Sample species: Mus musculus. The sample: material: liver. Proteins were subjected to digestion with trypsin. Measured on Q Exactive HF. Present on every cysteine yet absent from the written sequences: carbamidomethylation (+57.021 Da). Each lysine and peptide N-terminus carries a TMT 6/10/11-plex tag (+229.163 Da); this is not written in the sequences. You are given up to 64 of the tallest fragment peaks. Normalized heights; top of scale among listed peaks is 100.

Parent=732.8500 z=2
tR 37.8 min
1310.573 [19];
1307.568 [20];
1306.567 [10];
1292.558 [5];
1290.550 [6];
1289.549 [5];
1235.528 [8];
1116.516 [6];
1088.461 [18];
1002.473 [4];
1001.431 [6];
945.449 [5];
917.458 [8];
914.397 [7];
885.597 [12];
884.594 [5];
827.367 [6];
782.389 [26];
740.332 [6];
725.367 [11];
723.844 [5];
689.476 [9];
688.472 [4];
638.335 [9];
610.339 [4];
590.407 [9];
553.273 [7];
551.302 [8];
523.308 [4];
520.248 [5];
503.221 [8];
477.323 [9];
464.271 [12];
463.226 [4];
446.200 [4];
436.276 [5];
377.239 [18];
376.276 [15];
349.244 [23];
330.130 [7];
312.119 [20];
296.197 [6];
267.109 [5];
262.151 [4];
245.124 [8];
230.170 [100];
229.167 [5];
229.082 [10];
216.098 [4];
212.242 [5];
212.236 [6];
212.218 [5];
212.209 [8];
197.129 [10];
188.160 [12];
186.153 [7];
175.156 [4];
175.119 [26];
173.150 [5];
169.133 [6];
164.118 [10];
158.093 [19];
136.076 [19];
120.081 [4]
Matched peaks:
  175.12 y1+
  262.15 y2+
  463.23 y5+
  520.25 y6+
  740.33 y8+
  827.37 y9+
  914.40 y10+
  1001.43 y11+
  1088.46 y12+
  377.24 b1+
  464.27 b2+
  551.30 b3+
  638.34 b4+
  725.37 b5+
  782.39 b6+
  945.45 b7+
  1002.47 b8+
  1116.52 b10+
  158.09 y1-NH3+
  245.12 y2-NH3+
  446.20 y5-NH3+
  503.22 y6-NH3+
  349.24 a1+
  436.28 a2+
  523.31 a3+
  610.34 a4+
  917.46 a7+
  723.84 p-H2O++
  120.08 Imm-F
  136.08 Imm-Y
  230.17 tag ion
Top hit: FSSSSGYGGGSSR (confidence 99%)
Elemental formula: C58[13C]4H94N17[15N]O23 | Mass error: +0.7 ppm | Intensity explained: 58% | Backbone bonds with an ion: 11 of 12 | Protein match: Keratin, type I cytoskeletal 9 (KRT9, P35527) | Location: 47-59 | Protein's organism: Homo sapiens | Observed mass: 1463.685 Da